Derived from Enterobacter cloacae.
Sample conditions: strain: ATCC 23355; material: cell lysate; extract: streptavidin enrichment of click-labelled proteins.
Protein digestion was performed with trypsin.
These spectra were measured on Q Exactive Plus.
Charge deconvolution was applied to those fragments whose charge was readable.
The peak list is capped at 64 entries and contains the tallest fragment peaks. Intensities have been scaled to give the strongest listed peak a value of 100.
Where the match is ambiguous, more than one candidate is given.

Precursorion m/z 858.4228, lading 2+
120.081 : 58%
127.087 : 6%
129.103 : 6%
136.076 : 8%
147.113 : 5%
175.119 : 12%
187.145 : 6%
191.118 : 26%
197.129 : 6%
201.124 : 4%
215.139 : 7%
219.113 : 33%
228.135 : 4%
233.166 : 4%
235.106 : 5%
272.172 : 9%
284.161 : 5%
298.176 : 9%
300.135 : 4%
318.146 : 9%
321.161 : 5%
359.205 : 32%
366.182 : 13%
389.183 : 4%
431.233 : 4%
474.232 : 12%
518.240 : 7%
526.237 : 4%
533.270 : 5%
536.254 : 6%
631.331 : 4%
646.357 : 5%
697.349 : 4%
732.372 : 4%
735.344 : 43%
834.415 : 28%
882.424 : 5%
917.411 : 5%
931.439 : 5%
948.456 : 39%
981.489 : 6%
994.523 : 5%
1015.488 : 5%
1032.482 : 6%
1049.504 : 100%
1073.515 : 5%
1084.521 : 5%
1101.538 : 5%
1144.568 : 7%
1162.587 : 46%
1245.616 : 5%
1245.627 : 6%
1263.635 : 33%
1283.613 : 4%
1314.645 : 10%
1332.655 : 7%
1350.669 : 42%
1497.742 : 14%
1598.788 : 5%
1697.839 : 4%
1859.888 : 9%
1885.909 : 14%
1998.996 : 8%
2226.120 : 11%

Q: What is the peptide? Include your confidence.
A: {"AFFSTLTNVNFDSPR": "99%"}

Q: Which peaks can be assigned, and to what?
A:
- immonium F, 120.08
- y1, 175.12
- TL-CO internal, 187.15
- a2, 191.12
- TL-H2O internal, 197.13
- TL internal, 215.14
- b2, 219.11
- y2, 272.17
- y3, 359.21
- b3, 366.18
- y4, 474.23
- b5-H2O, 536.25
- y6, 735.34
- y7, 834.42
- y8, 948.46
- y9-NH3, 1032.48
- y9, 1049.50
- y10-H2O, 1144.57
- y10, 1162.59
- y11-H2O, 1245.63
- y11, 1263.64
- y12-H2O, 1332.66
- y12, 1350.67
- y13, 1497.74

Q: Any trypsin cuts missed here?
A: None.

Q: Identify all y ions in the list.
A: y1, y2, y3, y4, y6, y7, y8, y9, y10, y11, y12 and y13.

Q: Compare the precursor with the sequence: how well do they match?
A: The error is -0.3 ppm relative to the theoretical m/z of 858.4230.